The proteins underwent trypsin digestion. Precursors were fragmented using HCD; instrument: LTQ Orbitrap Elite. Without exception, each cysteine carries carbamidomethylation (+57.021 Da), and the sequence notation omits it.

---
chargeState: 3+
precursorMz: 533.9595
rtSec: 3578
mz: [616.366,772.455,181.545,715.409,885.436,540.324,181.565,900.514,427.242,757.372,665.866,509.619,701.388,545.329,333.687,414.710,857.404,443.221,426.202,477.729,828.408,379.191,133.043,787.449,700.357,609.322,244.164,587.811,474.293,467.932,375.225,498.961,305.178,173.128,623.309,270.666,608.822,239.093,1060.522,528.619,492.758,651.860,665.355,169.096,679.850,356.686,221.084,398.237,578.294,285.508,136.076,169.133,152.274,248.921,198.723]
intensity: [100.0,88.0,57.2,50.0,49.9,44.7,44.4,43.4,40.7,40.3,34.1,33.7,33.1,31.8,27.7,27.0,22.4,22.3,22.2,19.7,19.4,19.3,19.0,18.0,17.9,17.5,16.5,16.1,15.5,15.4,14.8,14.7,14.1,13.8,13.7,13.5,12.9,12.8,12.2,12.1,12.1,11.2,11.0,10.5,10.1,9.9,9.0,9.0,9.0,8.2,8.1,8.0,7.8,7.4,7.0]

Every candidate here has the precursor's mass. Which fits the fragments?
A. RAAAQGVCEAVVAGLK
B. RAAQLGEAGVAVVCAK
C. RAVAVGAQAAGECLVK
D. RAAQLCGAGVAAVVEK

Candidate D: RAAQLCGAGVAAVVEK. Count of matched b and y ions: 1 for A, 3 for B, 0 for C and 17 for D.

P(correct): 99%
Identified fragments: 616.37 y6, 772.46 y8, 885.44 b9, 540.32 b5, 900.51 y10, 427.24 b4, 757.37 b7, 545.33 y5, 414.71 b8++, 443.22 b9++, 828.41 b8, 379.19 b7++, 133.04 imm C(cam), 700.36 b6, 474.29 y4, 375.23 y3, 270.67 b5++, 492.76 b10++